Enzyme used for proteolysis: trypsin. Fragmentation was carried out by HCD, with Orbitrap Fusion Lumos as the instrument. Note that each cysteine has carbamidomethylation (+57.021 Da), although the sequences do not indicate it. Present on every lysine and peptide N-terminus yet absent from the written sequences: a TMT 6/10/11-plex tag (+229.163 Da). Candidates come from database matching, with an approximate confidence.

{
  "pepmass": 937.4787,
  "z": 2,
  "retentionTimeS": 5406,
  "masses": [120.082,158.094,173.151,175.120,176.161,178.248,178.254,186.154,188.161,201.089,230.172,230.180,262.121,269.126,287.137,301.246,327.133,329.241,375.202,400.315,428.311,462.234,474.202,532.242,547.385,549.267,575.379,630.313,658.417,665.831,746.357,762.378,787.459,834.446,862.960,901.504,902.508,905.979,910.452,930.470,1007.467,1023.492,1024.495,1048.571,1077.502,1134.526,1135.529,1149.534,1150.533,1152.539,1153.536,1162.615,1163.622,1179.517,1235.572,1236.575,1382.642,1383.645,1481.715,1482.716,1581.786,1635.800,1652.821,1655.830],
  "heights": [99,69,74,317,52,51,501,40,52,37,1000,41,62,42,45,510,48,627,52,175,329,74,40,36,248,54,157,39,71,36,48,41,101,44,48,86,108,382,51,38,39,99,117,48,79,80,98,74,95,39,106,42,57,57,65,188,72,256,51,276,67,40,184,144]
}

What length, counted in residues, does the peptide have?
The peptide is 14 residues long.

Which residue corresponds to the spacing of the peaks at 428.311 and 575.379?
The step is 147.068; phenylalanine (F) has residue mass 147.068 and matches it.

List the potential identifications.
1) VVFM(ox)ENFNVSSAER (almost certain, 99%)

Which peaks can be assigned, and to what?
120.082 immonium F, 158.094 y1-NH3, 175.120 y1, 201.089 internal-AE, 230.172 cleaved tag, 262.121 internal-NF, 287.137 y2-NH3, 301.246 a1, 329.241 b1, 375.202 y3, 400.315 a2, 428.311 b2, 462.234 y4, 532.242 y5-NH3, 547.385 a3, 549.267 y5, 575.379 b3, 658.417 b4-CH4SO, 762.378 y7, 787.459 b5-CH4SO, 901.504 b6-CH4SO, 1023.492 y9, 1024.495 y9 iso1, 1048.571 b7-CH4SO, 1134.526 y10-H2O, 1135.529 y10-H2O iso1, 1152.539 y10, 1162.615 b8-CH4SO, 1163.622 b8-CH4SO iso1, 1235.572 y11-CH4SO, 1382.642 y12-CH4SO, 1481.715 y13-CH4SO, 1482.716 b11-NH3

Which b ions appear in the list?
b1, b2 and b3.

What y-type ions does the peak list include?
y1, y3, y4, y5, y7, y9 and y10.

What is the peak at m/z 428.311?
Ion b2 is the peak at m/z 428.311: the first 2 residues (VV), charge 1+.

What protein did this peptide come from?
Alpha-1,4 glucan phosphorylase (Dhaf_3199, B8G1G6), residues 619 to 632.